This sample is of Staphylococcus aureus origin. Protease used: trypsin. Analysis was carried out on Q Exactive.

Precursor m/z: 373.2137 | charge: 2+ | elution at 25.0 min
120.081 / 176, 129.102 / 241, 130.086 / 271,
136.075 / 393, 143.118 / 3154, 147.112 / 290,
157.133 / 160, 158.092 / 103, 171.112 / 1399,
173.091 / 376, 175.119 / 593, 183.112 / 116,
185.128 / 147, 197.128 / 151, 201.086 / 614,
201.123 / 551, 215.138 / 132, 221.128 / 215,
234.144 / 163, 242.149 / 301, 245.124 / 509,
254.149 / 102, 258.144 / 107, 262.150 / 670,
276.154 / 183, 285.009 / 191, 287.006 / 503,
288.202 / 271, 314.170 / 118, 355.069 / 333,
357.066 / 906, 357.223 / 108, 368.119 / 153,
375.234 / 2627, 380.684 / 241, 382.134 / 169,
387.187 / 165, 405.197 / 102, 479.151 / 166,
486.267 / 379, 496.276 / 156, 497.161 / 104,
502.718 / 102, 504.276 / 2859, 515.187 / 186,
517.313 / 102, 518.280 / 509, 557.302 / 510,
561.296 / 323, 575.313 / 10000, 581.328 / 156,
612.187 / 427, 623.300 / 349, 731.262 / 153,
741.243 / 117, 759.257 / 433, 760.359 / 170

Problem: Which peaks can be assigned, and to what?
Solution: {"175.119": "y(1)", "262.150": "y(2)", "375.234": "y(3)", "504.276": "y(4)", "575.313": "y(5)", "171.112": "b(2)", "242.149": "b(3)", "158.092": "y(1)-NH3", "245.124": "y(2)-NH3", "357.223": "y(3)-H2O", "486.267": "y(4)-H2O", "557.302": "y(5)-H2O", "143.118": "a(2)", "157.133": "internal-LA-CO", "173.091": "internal-AE-CO", "183.112": "internal-IS-H2O", "185.128": "internal-LA", "201.086": "internal-AE", "201.123": "internal-IS", "314.170": "internal-LAE"}

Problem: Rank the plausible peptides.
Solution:
* GLAEISR: almost certain, 99%

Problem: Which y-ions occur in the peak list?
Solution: y1, y2, y3, y4 and y5.

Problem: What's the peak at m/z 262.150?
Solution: The peak at m/z 262.150 is assigned to y(2), which represents the last 2 residues (SR), charge 1+.